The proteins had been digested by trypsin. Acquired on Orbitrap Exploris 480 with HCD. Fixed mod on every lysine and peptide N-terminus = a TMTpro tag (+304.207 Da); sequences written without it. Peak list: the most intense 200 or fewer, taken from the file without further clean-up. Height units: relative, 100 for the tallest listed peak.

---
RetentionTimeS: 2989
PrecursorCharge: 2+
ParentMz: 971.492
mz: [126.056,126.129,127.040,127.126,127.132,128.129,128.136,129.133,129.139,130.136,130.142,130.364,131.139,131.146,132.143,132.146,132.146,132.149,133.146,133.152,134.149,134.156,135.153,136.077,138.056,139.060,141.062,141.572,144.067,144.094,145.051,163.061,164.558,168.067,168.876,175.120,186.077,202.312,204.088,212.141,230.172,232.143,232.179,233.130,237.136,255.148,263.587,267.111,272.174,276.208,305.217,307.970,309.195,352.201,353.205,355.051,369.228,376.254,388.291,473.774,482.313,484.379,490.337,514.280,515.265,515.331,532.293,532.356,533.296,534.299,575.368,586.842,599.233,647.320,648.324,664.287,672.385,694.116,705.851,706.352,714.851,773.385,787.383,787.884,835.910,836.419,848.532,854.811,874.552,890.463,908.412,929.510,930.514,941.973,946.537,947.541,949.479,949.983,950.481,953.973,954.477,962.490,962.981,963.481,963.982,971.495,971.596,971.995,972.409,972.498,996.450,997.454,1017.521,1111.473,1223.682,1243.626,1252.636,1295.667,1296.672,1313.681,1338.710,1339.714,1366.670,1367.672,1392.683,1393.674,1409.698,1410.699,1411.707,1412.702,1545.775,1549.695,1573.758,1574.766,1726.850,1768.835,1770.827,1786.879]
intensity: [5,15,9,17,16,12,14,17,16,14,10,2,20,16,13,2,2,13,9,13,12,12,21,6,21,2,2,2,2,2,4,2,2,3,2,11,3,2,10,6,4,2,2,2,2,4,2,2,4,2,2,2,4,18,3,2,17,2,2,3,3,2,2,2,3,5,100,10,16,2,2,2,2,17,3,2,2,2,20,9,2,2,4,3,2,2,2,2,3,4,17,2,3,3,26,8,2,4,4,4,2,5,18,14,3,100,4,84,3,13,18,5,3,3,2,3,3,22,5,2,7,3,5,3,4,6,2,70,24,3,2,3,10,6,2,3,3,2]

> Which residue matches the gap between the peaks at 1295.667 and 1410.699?
Gap: 115.032 | Match: aspartate (D) | Residue mass: 115.027

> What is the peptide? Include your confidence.
ARPTTDSFDDYPPR 0.99

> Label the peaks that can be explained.
m/z 175.120: y(1)
m/z 272.174: y(2)
m/z 369.228: y(3)
m/z 532.293: y(4)
m/z 647.320: y(5)
m/z 996.450: y(8)
m/z 1111.473: y(9)
m/z 376.254: b(1)
m/z 532.356: b(2)
m/z 946.537: b(6)
m/z 1295.667: b(9)
m/z 1410.699: b(10)
m/z 705.851: b(10)^2
m/z 1573.758: b(11)
m/z 787.383: b(11)^2
m/z 835.910: b(12)^2
m/z 255.148: y(2)-17
m/z 352.201: y(3)-17
m/z 514.280: y(4)-18
m/z 515.265: y(4)-17
m/z 1549.695: y(13)-17
m/z 515.331: b(2)-17
m/z 929.510: b(6)-17
m/z 1392.683: b(10)-18
m/z 1393.674: b(10)-17
m/z 962.490: precursor-18^2
m/z 962.981: precursor-17^2
m/z 971.495: precursor^2
m/z 136.077: imm Y
m/z 305.217: whole tag
m/z 126.129: reporter ion
m/z 127.126: reporter ion
m/z 127.132: reporter ion
m/z 128.129: reporter ion
m/z 128.136: reporter ion
m/z 129.133: reporter ion
m/z 129.139: reporter ion
m/z 130.136: reporter ion
m/z 130.142: reporter ion
m/z 131.139: reporter ion
m/z 131.146: reporter ion
m/z 132.143: reporter ion
m/z 132.146: reporter ion
m/z 132.146: reporter ion
m/z 132.149: reporter ion
m/z 133.146: reporter ion
m/z 133.152: reporter ion
m/z 134.149: reporter ion
m/z 134.156: reporter ion
m/z 135.153: reporter ion
m/z 353.205: y(3)-17+i
m/z 533.296: y(4)+i
m/z 534.299: y(4)+2i
m/z 648.324: y(5)+i
m/z 706.352: b(10)^2+i
m/z 787.884: b(11)^2+i
m/z 836.419: b(12)^2+i
m/z 930.514: b(6)-17+i
m/z 947.541: b(6)+i
m/z 963.481: precursor-17^2+i
m/z 963.982: precursor-17^2+2i
m/z 971.995: precursor^2+i
m/z 972.498: precursor^2+2i
m/z 997.454: y(8)+i
m/z 1296.672: b(9)+i
m/z 1411.707: b(10)+i
m/z 1412.702: b(10)+2i
m/z 1574.766: b(11)+i

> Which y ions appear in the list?
y1, y2, y3, y4, y5, y8 and y9.

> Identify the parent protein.
Eukaryotic translation initiation factor 4B (Eif4b, Q8BGD9), residues 201 to 214.

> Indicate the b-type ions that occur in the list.
b1, b2, b6, b9, b10, b11 and b12.

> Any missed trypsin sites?
None present.